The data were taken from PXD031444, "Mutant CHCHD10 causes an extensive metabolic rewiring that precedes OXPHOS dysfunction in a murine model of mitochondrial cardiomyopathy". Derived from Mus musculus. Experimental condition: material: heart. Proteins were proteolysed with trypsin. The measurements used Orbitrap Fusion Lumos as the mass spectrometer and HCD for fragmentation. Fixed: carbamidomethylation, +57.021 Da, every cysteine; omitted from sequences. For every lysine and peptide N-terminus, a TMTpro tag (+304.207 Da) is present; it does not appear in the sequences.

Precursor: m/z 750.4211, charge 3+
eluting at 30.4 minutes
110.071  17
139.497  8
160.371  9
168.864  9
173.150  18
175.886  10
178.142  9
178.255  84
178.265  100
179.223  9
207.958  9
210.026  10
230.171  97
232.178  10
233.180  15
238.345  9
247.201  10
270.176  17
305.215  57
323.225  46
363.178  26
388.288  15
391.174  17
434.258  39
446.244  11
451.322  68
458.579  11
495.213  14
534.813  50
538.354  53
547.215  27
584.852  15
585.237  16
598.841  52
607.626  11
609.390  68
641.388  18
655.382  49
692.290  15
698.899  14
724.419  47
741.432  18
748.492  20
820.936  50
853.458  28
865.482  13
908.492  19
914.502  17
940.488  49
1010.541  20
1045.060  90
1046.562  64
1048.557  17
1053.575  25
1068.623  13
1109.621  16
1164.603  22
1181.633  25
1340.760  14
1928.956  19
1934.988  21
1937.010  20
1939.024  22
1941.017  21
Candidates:
  ESKDQLSEDASK [99%]
Mods: only the fixed ones
Monoisotopic mass: 2248.2368 Da
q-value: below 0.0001
Protein's organism: Mus musculus
Measured neutral mass: 2248.241 Da
What each peak is:
110.071  17 = n/a
139.497  8 = n/a
160.371  9 = n/a
168.864  9 = n/a
173.150  18 = n/a
175.886  10 = n/a
178.142  9 = n/a
178.255  84 = n/a
178.265  100 = n/a
179.223  9 = n/a
207.958  9 = n/a
210.026  10 = n/a
230.171  97 = n/a
232.178  10 = n/a
233.180  15 = n/a
238.345  9 = n/a
247.201  10 = n/a
270.176  17 = n/a
305.215  57 = cleaved tag
323.225  46 = n/a
363.178  26 = n/a
388.288  15 = n/a
391.174  17 = n/a
434.258  39 = b(1)
446.244  11 = n/a
451.322  68 = y(1)
458.579  11 = n/a
495.213  14 = n/a
534.813  50 = b(4) 2+
538.354  53 = y(2)
547.215  27 = n/a
584.852  15 = n/a
585.237  16 = n/a
598.841  52 = b(5) 2+
607.626  11 = n/a
609.390  68 = y(3)
641.388  18 = n/a
655.382  49 = b(6) 2+
692.290  15 = n/a
698.899  14 = b(7) 2+
724.419  47 = y(4)
741.432  18 = n/a
748.492  20 = n/a
820.936  50 = b(9) 2+
853.458  28 = y(5)
865.482  13 = n/a
908.492  19 = y(11) 2+
914.502  17 = n/a
940.488  49 = y(6)
1010.541  20 = n/a
1045.060  90 = n/a
1046.562  64 = n/a
1048.557  17 = n/a
1053.575  25 = y(7)
1068.623  13 = b(4)
1109.621  16 = n/a
1164.603  22 = y(8)-NH3
1181.633  25 = y(8)
1340.760  14 = n/a
1928.956  19 = n/a
1934.988  21 = n/a
1937.010  20 = n/a
1939.024  22 = n/a
1941.017  21 = n/a